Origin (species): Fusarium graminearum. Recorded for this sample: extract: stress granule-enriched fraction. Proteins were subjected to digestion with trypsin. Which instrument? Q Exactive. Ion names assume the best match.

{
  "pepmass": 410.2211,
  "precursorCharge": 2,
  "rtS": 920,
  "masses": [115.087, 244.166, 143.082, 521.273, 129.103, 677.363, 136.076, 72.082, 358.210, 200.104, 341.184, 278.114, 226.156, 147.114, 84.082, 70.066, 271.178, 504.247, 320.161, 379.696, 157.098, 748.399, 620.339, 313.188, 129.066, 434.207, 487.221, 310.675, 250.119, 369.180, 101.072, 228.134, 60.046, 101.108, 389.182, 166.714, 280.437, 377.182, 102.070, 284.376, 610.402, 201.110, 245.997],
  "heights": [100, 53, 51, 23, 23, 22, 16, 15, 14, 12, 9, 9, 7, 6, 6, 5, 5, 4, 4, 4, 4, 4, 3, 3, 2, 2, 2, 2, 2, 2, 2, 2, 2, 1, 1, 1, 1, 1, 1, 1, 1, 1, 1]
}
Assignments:
147.11 y1 +K
244.17 y2 +P
358.21 y3 +N
521.27 y4 +Y
620.34 y5 +V
310.68 y5²⁺
677.36 y6 +G
748.40 y7 +A
143.08 b2 +AA
200.10 b3 +G
129.10 y1-H2O
226.16 y2-H2O
341.18 y3-NH3
504.25 y4-NH3
115.09 a2
101.07 AG-CO internal
129.07 AG internal
157.10 GV internal
228.13 AGV internal
250.12 YN-CO internal
278.11 YN internal
320.16 GVY internal
377.18 VYN internal
434.21 GVYN internal
70.07 Imm-P
72.08 Imm-V
84.08 Imm-K-NH3
101.11 Imm-K
136.08 Imm-Y
Top hit: AAGVYNPK (99%)
Molecular formula: C37H58N10O11
Share of listed intensity explained: 94%
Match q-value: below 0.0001
Protein match: Malate dehydrogenase (FUG_LOCUS477691, A0A2H3HBP4)
Observed mass: 818.428 Da
Residues whose order the peaks leave open: none